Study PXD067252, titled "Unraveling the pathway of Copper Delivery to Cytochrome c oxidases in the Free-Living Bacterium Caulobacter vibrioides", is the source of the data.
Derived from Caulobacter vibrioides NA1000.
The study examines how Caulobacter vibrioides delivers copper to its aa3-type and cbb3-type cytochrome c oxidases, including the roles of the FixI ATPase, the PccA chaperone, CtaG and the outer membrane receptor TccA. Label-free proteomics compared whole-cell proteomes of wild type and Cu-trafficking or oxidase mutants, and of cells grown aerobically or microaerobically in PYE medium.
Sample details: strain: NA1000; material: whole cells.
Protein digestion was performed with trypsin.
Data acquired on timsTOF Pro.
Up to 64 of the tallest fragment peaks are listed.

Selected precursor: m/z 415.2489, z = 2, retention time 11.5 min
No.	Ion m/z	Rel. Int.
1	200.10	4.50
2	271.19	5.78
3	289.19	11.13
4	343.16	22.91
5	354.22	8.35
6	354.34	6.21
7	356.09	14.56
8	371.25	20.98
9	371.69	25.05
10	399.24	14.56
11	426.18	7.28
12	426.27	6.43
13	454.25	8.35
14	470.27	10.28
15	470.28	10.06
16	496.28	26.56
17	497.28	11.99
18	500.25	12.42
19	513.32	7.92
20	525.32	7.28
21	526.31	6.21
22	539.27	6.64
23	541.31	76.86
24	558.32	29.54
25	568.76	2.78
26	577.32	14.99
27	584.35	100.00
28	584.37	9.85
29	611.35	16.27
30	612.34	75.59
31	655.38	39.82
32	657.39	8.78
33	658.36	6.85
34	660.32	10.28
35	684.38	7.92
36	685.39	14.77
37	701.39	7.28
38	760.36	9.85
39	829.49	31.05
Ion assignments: y3 +AAK 289.19, b3 +RLE 399.24, b4 +A 470.27, b5 +A 541.31, b6 +A 612.34, y7-H2O 655.38, a3 371.25, a5 513.32, a6 584.35, parent 829.49, int. EAAA 343.16
Hits:
1. RLEAAAAK 0.85
Mods: none
Molecular formula: C35H64N12O11
Cleavages seen: 4 of 7
Organism: Caulobacter vibrioides
Order not fixed by the main ion series: R1-E3, A7-K8